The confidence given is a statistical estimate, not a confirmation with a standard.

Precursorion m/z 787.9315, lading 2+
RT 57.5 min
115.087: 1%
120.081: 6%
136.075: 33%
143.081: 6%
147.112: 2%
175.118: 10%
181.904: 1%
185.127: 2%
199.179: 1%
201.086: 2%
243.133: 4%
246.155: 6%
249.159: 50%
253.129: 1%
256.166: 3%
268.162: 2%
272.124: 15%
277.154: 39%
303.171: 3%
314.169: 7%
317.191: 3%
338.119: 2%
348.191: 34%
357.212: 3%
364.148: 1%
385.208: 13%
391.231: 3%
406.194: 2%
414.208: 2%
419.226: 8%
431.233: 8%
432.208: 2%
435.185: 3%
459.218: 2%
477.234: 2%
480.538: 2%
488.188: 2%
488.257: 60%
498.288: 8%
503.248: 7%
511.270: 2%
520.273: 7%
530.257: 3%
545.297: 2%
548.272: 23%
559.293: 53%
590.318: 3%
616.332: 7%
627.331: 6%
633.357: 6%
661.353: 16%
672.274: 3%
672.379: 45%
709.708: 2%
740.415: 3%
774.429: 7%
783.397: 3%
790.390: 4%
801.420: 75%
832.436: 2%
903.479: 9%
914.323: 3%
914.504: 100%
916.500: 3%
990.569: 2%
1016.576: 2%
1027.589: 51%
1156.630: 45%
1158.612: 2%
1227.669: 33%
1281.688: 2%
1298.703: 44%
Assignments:
y9	914.504
y8	801.420
y5	488.257
y6	559.293
y10	1027.589
a2	249.159
y11	1156.630
y7	672.379
y13	1298.703
b2	277.154
b3	348.191
y12	1227.669
imm. Y	136.075
b5	548.272
b6	661.353
int(AAE)	272.124
int(LAAE)	385.208
y1	175.118
b8	903.479
y4	431.233
b4	419.226
int(AEI)	314.169
a5	520.273
b7	774.429
int(AA)	143.081
a6	633.357
y2	246.155
int(EI)	243.133
y3	317.191
b5-H2O	530.257
a4	391.231
int(LAA)	256.166
int(AE)	201.086
y13-NH3	1281.688
y4-NH3	414.208
int(LA)	185.127
int(AA-CO)	115.087
Sequences that fit:
1) YLAAEILELAGNAAR | very strong
Theoretical neutral mass: 1573.8464 Da
Mass error: +1.3 ppm
Bond coverage: 13 of 14
Protein match: Core histone macro-H2A.2 (MACROH2A2, Q9P0M6)
Precursor neutral mass: 1573.848 Da
Order not shown by the fragments: Y1-L2

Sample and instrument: The specimen is from Homo sapiens. Fragmentation: HCD.